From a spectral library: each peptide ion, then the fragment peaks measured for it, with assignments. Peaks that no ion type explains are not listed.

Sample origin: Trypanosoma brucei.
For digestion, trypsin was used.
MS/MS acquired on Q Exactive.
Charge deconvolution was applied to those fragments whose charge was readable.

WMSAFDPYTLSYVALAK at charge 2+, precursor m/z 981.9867
#1 104.053		12 (imm M)
#2 120.081		53 (imm F)
#3 129.102		19 (y1-H2O)
#4 130.087		13 (y1-NH3)
#5 131.082		8 (internal-SA-CO)
#6 136.076		28 (imm Y)
#7 147.113		12 (y1)
#8 159.077		18 (internal-SA)
#9 159.092		75 (imm W)
#10 218.150		16 (y2)
#11 263.103		12 (internal-FD)
#12 290.134		62 (a2)
#13 306.146		10 (internal-SAF)
#14 318.126		25 (b2)
#15 344.162		15 (internal-PYT-H2O)
#16 362.172		7 (internal-PYT)
#17 387.149		11 (b3-H2O)
#18 402.272		18 (y4)
#19 405.158		19 (b3)
#20 421.174		15 (internal-SAFD)
#21 458.182		16 (b4-H2O)
#22 613.346		8 (y11++)
#23 751.432		15 (y7)
#24 864.513		9 (y8)
#25 965.567		11 (y9)
#26 1128.619		7 (y10)
#27 1225.689		100 (y11)
#28 1340.693		21 (y12)
#29 1487.758		10 (y13)
Estimated probability: 99%

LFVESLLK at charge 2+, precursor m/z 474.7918
#1 102.055		7 (imm E)
#2 120.081		100 (imm F)
#3 129.102		27 (y1-H2O)
#4 130.086		13 (y1-NH3)
#5 147.113		22 (y1)
#6 173.128		5 (internal-SL-CO)
#7 201.123		17 (internal-SL)
#8 219.149		9 (internal-FV-CO)
#9 229.119		9 (internal-VE)
#10 233.165		65 (a2)
#11 247.145		2 (internal-FV)
#12 260.198		12 (y2)
#13 261.160		19 (b2)
#14 298.140		4 (internal-VES-H2O)
#15 312.155		3 (internal-ESL-H2O)
#16 316.151		10 (internal-VES)
#17 330.164		3 (internal-ESL)
#18 373.283		3 (y3)
#19 429.235		5 (internal-VESL)
#20 443.249		2 (internal-ESLL)
#21 460.315		12 (y4)
#22 589.356		20 (y5)
#23 688.425		81 (y6)
#24 835.493		30 (y7)
Estimated probability: 99%

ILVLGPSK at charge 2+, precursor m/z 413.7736
#1 127.087		5 (internal-GP-CO)
#2 129.102		22 (y1-H2O)
#3 130.087		7 (y1-NH3)
#4 147.113		12 (y1)
#5 155.082		5 (internal-GP)
#6 185.165		10 (internal-LV-CO)
#7 199.181		81 (a2)
#8 213.160		6 (internal-LV)
#9 216.135		3 (y2-H2O)
#10 227.176		49 (b2)
#11 234.145		4 (y2)
#12 242.114		4 (internal-GPS)
#13 313.187		5 (y3-H2O)
#14 326.244		5 (b3)
#15 331.198		25 (y3)
#16 370.207		5 (y4-H2O)
#17 388.219		69 (y4)
#18 501.304		53 (y5)
#19 600.373		100 (y6)
#20 713.456		39 (y7)
Estimated probability: 99%

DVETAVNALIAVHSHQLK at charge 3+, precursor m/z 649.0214
#1 101.072		8 (imm Q)
#2 102.055		8 (imm E)
#3 110.072		5 (imm H)
#4 129.102		13 (y1-H2O)
#5 130.086		6 (y1-NH3)
#6 147.113		11 (y1)
#7 187.108		100 (a2)
#8 201.124		6 (internal-VE-CO)
#9 214.119		4 (internal-VN)
#10 215.103		29 (b2)
#11 229.119		5 (internal-VE)
#12 260.198		4 (y2)
#13 285.158		8 (internal-AVN)
#14 299.171		7 (internal-NAL)
#15 344.145		8 (b3)
#16 356.193		3 (internal-AVNA)
#17 525.316		4 (y4)
#18 573.342		5 (y10++)
#19 612.349		8 (y5)
#20 749.403		14 (y6)
#21 848.465		13 (y7)
#22 919.509		28 (y8)
#23 1032.595		23 (y9)
#24 1145.673		6 (y10)
#25 1216.722		4 (y11)
#26 1330.762		25 (y12)
#27 1429.827		14 (y13)
#28 1500.859		10 (y14)
#29 1601.899		13 (y15)
#30 1712.942		5 (y16-H2O)
#31 1730.941		12 (y16)
Estimated probability: 99%